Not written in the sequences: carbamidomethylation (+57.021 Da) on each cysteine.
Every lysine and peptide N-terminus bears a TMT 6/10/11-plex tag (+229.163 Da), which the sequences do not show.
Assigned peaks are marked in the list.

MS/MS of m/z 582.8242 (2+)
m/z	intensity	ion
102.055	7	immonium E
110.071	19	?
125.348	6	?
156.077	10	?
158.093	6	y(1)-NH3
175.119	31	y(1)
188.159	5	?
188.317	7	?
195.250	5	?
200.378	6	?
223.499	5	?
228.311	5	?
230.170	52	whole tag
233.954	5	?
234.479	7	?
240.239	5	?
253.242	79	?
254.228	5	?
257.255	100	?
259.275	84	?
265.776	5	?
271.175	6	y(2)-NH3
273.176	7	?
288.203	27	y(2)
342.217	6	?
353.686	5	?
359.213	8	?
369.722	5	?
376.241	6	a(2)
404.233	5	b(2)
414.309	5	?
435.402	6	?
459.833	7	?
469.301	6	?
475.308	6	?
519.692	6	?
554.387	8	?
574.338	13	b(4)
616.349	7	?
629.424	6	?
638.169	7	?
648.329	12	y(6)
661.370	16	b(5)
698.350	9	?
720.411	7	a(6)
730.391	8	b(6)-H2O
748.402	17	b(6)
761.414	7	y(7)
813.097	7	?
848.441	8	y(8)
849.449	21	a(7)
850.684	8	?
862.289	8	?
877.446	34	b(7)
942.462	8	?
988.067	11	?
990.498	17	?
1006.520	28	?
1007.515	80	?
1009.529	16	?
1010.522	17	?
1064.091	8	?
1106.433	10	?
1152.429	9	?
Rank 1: SSLGSSEIR
Confidence: 99%
Lower-ranked matches: none found
Molecular formula: C45[13C]4H86N13[15N]O18; Monoisotopic mass: 1163.6349 Da; Intensity explained: 29%; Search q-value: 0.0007; Protein match: Protein phosphatase 1 regulatory subunit 12B (MGAL_10B027054, A0A8B6GLS2); Residues: 824-832; Taxon: Mytilus galloprovincialis; Measured neutral mass: 1163.634 Da; Order not fixed by the main ion series: none

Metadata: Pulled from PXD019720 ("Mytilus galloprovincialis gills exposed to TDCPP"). The material is from Mytilus galloprovincialis. Recorded for this sample: run type: fraction series; material: gills; mixed conditions: control, solvent control (acetone) and TDCPP 10 µg/L at 7 and 28 days; extract: high pH reversed-phase peptide fraction; fraction: fraction 3. Cleaved with trypsin. MS used: LTQ Orbitrap Elite.